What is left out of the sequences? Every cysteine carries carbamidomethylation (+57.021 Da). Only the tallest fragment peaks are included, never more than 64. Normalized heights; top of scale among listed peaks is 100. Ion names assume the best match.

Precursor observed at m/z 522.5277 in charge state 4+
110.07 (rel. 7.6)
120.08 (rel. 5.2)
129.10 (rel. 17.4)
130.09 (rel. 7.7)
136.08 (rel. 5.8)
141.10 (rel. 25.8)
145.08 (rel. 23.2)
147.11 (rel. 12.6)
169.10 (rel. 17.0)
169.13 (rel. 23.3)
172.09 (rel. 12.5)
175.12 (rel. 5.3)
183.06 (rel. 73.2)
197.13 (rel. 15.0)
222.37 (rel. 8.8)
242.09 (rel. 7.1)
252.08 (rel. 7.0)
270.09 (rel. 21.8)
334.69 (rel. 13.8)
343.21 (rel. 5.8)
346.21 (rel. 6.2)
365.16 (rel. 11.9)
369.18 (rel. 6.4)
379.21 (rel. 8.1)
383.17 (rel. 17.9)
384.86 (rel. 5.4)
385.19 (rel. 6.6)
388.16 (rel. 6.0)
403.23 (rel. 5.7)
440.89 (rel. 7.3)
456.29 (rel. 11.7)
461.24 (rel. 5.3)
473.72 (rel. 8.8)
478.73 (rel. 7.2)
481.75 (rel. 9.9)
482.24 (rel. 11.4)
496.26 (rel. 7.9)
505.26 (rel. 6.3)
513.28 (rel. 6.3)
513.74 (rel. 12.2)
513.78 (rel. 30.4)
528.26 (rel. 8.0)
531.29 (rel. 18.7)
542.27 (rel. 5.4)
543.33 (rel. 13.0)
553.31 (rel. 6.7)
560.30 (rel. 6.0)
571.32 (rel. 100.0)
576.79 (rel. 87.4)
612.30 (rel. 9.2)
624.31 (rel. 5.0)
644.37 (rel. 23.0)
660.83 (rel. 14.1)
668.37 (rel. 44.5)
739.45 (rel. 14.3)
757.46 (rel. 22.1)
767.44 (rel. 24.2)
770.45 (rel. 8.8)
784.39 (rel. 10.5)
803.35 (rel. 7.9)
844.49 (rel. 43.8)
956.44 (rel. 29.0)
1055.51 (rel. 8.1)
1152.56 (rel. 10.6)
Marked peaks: {"y1 +K": 147.11, "y4 +GAA": 346.21, "y5 +D": 461.24, "y6 +V": 560.30, "y8 +SH": 784.39, "y10 +GD": 956.44, "y10^2+": 478.73, "y11 +V": 1055.51, "y11^2+": 528.26, "y12 +P": 1152.56, "y12^2+": 576.79, "y12^3+": 384.86, "y13^2+ +A": 612.30, "y14^2+ +P": 660.83, "y14^3+": 440.89, "b3 +RSV": 343.21, "b4 +I": 456.29, "b5 +D": 571.32, "b6 +P": 668.37, "b6^2+": 334.69, "b7 +V": 767.44, "y1-18": 129.10, "y1-17": 130.09, "b5-18": 553.31, "a5": 543.33, "a7": 739.45, "internal-PA-28": 141.10, "internal-PA": 169.10, "internal-PV-28": 169.13, "internal-PV": 197.13, "internal-PVGD": 369.18, "imm H": 110.07, "y12^3+ iso1": 385.19}
Possible identities:
1) RSVIDPVPAPVGDSHVDGAAK | 99%
PTMs: none
Mass error: +0.5 ppm
Protein: Serine/threonine-protein kinase PAK 2 (PAK2, Q13177)
Species: Homo sapiens
Neutral mass: 2086.082 Da
Order not fixed by the main ion series: R1-V3, G12-D13, S14-H15, G18-A20

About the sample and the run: The sample was sourced from Homo sapiens. Sample conditions: material: bladder tissue; method: LC-MS/MS, Q Exactive HF. Fragmented using HCD.